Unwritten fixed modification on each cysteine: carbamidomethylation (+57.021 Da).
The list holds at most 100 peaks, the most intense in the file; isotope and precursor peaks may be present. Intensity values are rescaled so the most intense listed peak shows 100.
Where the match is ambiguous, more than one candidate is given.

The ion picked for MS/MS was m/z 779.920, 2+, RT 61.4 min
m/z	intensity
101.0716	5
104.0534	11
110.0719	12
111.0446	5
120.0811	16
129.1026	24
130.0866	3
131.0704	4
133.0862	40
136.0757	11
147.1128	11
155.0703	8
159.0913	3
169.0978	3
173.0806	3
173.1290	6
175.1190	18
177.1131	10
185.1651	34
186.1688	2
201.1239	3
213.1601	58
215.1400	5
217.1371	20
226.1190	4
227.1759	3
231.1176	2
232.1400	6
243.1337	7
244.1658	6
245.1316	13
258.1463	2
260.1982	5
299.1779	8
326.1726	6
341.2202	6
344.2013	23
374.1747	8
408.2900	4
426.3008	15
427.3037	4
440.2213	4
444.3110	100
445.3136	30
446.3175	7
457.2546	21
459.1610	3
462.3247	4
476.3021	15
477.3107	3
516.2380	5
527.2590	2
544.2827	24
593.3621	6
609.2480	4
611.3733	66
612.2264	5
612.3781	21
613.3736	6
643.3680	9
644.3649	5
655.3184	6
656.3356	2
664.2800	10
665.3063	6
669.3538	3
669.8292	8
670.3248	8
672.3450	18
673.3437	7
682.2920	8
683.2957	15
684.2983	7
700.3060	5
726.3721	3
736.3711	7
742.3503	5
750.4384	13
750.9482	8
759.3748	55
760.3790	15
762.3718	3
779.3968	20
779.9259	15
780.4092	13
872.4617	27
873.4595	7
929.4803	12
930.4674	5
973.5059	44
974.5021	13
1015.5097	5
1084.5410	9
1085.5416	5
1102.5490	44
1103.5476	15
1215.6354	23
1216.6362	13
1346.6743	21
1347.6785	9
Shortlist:
  LVMLETLSQSPQGR - 0.99
Modified residues: none | Formula: C66H115N19O22S | Calculated monoisotopic mass: 1557.8185 Da | Cleavages seen: 11 of 13 | Taxon: Homo sapiens | Precursor neutral mass: 1557.825 Da
Labelled peaks: immonium Q 101.0716 | immonium M 104.0534 | LS-CO internal 173.1290 | y1 175.1190 | a2 185.1651 | a2 13C 186.1688 | LS internal 201.1239 | b2 213.1601 | TL internal 215.1400 | ML-CO internal 217.1371 | PQ internal 226.1190 | VM internal 231.1176 | y2 232.1400 | LE internal 243.1337 | ML internal 245.1316 | b3 344.2013 | MLE internal 374.1747 | y4-NH3 440.2213 | y4 457.2546 | y5-NH3 527.2590 | y5 544.2827 | y6-NH3 655.3184 | y6 672.3450 | y6 13C 673.3437 | y7-NH3 742.3503 | y7 759.3748 | y7 13C 760.3790 | y8 872.4617 | y8 13C 873.4595 | y9 973.5059 | y9 13C 974.5021 | y10-H2O 1084.5410 | y10-H2O 13C 1085.5416 | y10 1102.5490 | y10 13C 1103.5476 | y11 1215.6354 | y11 13C 1216.6362 | y12 1346.6743 | y12 13C 1347.6785

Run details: The sample derives from Homo sapiens. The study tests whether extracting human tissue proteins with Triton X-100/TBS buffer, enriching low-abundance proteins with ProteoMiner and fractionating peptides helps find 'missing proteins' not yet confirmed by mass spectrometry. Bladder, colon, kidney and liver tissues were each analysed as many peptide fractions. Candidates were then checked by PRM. Precursor fragmentation: HCD.